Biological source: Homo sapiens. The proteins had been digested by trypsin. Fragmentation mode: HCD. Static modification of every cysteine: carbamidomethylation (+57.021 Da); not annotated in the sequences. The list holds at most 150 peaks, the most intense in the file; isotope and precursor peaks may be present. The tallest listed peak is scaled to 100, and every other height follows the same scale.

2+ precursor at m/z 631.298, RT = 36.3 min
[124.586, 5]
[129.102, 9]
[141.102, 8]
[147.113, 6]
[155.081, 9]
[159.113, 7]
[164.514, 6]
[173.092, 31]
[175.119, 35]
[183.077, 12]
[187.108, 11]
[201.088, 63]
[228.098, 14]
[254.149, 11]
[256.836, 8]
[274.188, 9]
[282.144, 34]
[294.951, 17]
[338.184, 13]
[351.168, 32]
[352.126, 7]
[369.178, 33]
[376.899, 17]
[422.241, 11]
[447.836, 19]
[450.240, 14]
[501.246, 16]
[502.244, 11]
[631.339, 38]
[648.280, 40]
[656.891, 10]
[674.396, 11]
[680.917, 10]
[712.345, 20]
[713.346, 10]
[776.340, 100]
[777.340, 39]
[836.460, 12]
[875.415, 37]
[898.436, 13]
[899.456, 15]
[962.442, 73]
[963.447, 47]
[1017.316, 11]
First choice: EAVSVQM(+15.99)YYR (99%)
Matched intensity: 65%
Bonds covered: 8 of 9
Source protein: Protein SFI1 homolog (SFI1, A8K8P3)
Residues: 726-735
Identified fragments: internal VS-CO (159.113); a2 (173.092); y1 (175.119); b2-H2O (183.077); internal VS (187.108); b2 (201.088); b3-H2O (282.144); y2 (338.184); b4-H2O (369.178); y3 (501.246); y4 (648.280); y5-CH4SO (712.345); y5-CH4SO isotope (713.346); y5 (776.340); y5 isotope (777.340); y6 (875.415); y7 (962.442); y7 isotope (963.447)